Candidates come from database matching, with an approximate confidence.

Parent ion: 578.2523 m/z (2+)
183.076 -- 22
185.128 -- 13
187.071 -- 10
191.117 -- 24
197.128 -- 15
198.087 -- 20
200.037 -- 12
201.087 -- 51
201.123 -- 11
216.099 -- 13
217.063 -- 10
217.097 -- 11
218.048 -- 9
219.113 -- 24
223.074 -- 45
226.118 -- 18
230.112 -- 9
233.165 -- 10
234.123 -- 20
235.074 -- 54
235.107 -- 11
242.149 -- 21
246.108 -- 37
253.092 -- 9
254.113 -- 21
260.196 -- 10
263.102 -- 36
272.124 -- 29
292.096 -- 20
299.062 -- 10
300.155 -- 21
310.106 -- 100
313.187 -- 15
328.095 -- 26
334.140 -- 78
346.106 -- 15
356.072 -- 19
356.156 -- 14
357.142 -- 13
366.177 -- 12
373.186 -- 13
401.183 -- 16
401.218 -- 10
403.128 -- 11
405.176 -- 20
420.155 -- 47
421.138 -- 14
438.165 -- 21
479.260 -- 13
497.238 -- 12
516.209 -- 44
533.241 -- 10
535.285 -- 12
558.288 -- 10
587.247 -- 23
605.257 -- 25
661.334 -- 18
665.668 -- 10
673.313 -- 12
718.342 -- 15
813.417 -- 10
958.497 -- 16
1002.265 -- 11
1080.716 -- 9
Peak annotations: 183.076 [b2-H2O], 201.087 [b2], 223.074 [y2], 246.108 [y3-CH4SO], 254.113 [b3-H2O], 272.124 [b3], 292.096 [y3-H2O], 300.155 [internal-DAL], 310.106 [y3], 313.187 [internal-ALQ], 334.140 [internal-AFD], 401.183 [b4-H2O], 405.176 [internal-AAFD], 420.155 [y4-H2O], 421.138 [y4-NH3], 438.165 [y4], 516.209 [b5-H2O], 533.241 [y5-H2O], 558.288 [y6-CH4SO], 587.247 [b6-H2O], 605.257 [b6], 673.313 [y7-CH4SO], 718.342 [b7]
Peptide call: EAAFDALQSM[Oxidation]G
Reliability: 99%
Alternative assignments: none
PTMs: oxidation on M10; Calculated mass: 1154.4914 Da; Error: -1.2 ppm; Matched intensity: 53%; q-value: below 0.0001; Precursor neutral mass: 1154.490 Da

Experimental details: The sample was obtained from Chlorobaculum tepidum TLS. Protease: trypsin. Fragmented using HCD.